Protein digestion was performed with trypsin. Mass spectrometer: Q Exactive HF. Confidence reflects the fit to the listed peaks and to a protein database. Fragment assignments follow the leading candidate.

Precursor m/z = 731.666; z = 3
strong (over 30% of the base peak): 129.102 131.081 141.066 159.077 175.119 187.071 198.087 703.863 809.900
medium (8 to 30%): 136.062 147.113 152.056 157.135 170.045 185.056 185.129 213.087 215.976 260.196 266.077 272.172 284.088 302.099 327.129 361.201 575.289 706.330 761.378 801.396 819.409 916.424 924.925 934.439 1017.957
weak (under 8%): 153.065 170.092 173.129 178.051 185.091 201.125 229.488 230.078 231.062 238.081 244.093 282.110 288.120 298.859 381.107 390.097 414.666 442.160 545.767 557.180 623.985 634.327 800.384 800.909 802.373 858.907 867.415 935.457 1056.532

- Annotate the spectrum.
    809.90 y14 2+
  159.08 b2
  141.07 b2-H2O
  198.09 b3-H2O
  703.86 y12 2+
  131.08 a2
  187.07 int(GE)
  175.12 y1
  819.41 y7
  575.29 y5
  801.40 y7-H2O
  706.33 y6
  1017.96 y18 2+
  327.13 b4-H2O
  934.44 y8
  213.09 int(DP)
  916.42 y8-H2O
  924.93 y16 2+
  302.10 int(GED)
  284.09 int(GED-H2O)
  761.38 y13 2+
  288.12 int(TGE)
  858.91 y15-NH3 2+
  867.42 y15 2+
  442.16 b5-H2O
  545.77 y9 2+
  557.18 b6-H2O
  185.09 int(DP-CO)
  231.06 int(DD)

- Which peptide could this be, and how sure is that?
  1. GTGEDDPDTSKRDIMSQGQR (very high, 99%)

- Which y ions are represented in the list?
  y1, y5, y6, y7, y8, y9, y12, y13, y14, y15, y16 and y18.